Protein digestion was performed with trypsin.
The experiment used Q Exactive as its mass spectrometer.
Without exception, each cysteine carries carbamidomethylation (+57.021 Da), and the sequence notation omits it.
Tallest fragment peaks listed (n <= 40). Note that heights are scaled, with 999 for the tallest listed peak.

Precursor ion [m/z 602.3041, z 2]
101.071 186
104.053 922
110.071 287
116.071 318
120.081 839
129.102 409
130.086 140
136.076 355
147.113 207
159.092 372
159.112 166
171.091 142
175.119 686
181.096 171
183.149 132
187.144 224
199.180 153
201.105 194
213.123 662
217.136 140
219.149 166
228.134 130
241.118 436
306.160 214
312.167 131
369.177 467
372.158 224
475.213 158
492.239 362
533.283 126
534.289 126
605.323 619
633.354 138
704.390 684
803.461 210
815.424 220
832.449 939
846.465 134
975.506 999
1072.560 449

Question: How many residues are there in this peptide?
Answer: It contains 9 residues.

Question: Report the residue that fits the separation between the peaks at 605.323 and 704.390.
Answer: With a residue mass of 99.068, valine (V) matches the gap of 99.067.

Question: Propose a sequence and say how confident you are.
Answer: MPE[Methyl]QVLWMR
Conf.: highly likely, 90%

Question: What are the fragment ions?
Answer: y7 at 975.506 | y6 at 832.449 | immonium M at 104.053 | y1 at 175.119 | y5 at 704.390 | int(PE[Methyl]-CO) at 213.123 | y4 at 605.323 | int(PE[Methyl]Q) at 369.177 | y8 at 1072.560 | int(PE[Methyl]) at 241.118 | immonium W at 159.092 | y3 at 492.239 | b3 at 372.158 | y6-NH3 at 815.424 | y2 at 306.160 | a2 at 201.105 | immonium Q at 101.071 | y3-NH3 at 475.213 | int(QV) at 228.134

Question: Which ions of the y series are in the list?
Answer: y1, y2, y3, y4, y5, y6, y7 and y8.

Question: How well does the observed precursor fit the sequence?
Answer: The error is -0.3 ppm relative to the theoretical m/z of 602.3043.

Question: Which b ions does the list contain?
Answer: b3.

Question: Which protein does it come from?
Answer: Ribosomal protein L19 (NCU05804, Q7S5N9), residues 89 to 97.